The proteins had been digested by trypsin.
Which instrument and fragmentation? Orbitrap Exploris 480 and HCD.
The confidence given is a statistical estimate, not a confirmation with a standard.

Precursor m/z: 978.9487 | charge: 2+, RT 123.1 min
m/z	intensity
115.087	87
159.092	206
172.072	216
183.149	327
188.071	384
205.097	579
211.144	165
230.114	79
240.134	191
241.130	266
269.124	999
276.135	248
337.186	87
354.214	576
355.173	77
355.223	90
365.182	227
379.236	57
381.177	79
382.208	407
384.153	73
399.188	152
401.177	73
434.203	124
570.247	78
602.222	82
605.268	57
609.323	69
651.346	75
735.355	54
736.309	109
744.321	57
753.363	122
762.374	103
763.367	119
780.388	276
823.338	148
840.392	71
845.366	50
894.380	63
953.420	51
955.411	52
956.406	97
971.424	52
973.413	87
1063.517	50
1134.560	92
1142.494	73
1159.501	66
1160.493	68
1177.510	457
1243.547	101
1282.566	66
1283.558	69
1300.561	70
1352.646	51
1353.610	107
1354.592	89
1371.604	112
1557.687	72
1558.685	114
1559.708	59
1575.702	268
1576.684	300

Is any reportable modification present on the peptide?
No, none.

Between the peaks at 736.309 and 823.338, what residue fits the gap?
They sit 87.029 apart, and that matches serine (S) (residue mass 87.032).

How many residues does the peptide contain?
Residue count: 19.

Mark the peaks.
205.097 y1, 276.135 y2, 434.203 y4, 605.268 y6, 736.309 y7, 823.338 y8, 894.380 y9, 1177.510 y11, 1575.702 y15, 172.072 b2, 269.124 b3, 382.208 b4, 651.346 b7, 780.388 b8, 1063.517 b10, 1134.560 b11, 1159.501 y11-H2O, 1160.493 y11-NH3, 1557.687 y15-H2O, 365.182 b4-NH3, 762.374 b8-H2O, 763.367 b8-NH3, 241.130 a3, 354.214 a4, 183.149 internal PL-CO, 211.144 internal PL, 230.114 internal TGA, 379.236 internal PLPA, 399.188 internal PATE, 609.323 internal PLPATE, 159.092 immonium W, 1558.685 y15-H2O isotope

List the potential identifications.
GNPLPATEPWASMGNTGAW
Probability correct: 0.99
Runners-up: n/a

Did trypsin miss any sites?
It has none.

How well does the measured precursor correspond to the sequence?
Compared with the calculated m/z (978.9491), the error amounts to -0.4 ppm.

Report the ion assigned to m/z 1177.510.
The ion y11 gives the peak at m/z 1177.510; it corresponds to the last 11 residues (PWASMGNTGAW), charge 1+.

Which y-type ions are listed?
y1, y2, y4, y6, y7, y8, y9, y11 and y15.